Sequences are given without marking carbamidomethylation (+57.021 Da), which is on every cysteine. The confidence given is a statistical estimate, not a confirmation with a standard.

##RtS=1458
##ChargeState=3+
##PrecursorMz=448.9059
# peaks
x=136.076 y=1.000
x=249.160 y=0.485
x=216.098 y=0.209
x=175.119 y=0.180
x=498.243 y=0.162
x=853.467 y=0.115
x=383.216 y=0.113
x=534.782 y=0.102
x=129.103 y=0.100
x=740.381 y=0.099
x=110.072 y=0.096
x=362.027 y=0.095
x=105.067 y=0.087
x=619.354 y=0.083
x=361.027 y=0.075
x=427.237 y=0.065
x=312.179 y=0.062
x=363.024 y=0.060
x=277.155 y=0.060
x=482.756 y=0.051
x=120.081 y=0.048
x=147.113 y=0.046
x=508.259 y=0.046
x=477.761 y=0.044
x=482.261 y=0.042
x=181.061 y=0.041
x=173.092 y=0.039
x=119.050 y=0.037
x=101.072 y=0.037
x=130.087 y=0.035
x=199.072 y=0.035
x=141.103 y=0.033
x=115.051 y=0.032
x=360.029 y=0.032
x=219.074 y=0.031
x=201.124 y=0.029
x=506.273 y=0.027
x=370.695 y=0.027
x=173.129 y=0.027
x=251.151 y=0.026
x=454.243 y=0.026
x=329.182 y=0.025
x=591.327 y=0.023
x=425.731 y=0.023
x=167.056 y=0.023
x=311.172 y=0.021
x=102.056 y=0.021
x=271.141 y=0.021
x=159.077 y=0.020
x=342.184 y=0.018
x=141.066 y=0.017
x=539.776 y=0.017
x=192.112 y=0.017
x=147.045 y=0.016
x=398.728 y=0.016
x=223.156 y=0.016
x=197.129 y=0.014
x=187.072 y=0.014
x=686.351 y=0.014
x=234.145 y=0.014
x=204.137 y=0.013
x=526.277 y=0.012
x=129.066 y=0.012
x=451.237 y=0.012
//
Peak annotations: y1 = 175.12, y2 = 312.18, y3 = 383.22, y3(2+) = 192.11, y4 = 498.24, y5 = 740.38, y5(2+) = 370.70, y6 = 853.47, y6(2+) = 427.24, y8(2+) = 534.78, y9(2+) = 591.33, b2 = 277.16, y7-H2O(2+) = 482.26, y7-NH3(2+) = 482.76, a2 = 249.16, internal DA-CO = 159.08, internal LS-CO = 173.13, internal DA = 187.07, internal LS = 201.12, internal SQ = 216.10, internal LSQ-H2O = 311.17, internal LSQ = 329.18, imm Q = 101.07, imm H = 110.07, imm Y = 136.08
Putative peptide: YLSQLK[GG]DAHR (99%)
Modifications: a diglycine remnant of ubiquitin on K6 | Theoretical neutral mass: 1343.6946 Da | Precursor error: +0.9 ppm | Matched intensity: 69% | Protein's organism: Homo sapiens | Residues whose order the peaks leave open: S3-Q4

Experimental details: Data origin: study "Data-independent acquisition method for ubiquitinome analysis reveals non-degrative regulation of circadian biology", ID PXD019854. The specimen is from Homo sapiens. Digestion enzyme: trypsin. Run on Q Exactive, fragmented with HCD.